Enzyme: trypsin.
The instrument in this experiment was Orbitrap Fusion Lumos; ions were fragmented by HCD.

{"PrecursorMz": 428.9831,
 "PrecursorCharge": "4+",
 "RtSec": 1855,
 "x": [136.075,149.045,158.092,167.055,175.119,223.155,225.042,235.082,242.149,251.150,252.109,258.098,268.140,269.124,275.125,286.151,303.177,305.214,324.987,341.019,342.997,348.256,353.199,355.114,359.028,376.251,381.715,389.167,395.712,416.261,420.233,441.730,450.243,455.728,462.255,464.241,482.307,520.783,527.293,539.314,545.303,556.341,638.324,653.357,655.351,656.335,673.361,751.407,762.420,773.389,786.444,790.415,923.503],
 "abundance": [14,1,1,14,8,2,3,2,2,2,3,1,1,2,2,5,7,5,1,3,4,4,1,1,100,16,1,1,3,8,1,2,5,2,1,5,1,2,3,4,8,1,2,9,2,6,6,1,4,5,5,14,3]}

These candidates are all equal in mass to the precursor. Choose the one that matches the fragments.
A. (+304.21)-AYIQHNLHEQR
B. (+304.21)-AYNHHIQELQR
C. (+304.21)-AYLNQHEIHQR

B, i.e. (+304.21)-AYNHHIQELQR.

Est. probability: 99%
Fragment annotation: 136.075 (imm(Y)); 158.092 (y1-NH3); 175.119 (y1); 223.155 (HI-CO internal); 242.149 (IQ internal); 251.150 (HI internal); 252.109 (NH internal); 275.125 (HH internal); 286.151 (y2-NH3); 303.177 (y2); 305.214 (intact tag); 348.256 (a1); 376.251 (b1); 389.167 (NHH internal); 395.712 (b4²⁺); 416.261 (y3); 455.728 (b5-NH3²⁺); 462.255 (y7²⁺); 464.241 (b5²⁺); 520.783 (b6²⁺); 527.293 (y4-H2O); 539.314 (b2); 545.303 (y4); 653.357 (b3); 655.351 (y5-H2O); 656.335 (y5-NH3); 673.361 (y5); 762.420 (a4); 773.389 (b4-NH3); 786.444 (y6); 790.415 (b4); 923.503 (y7)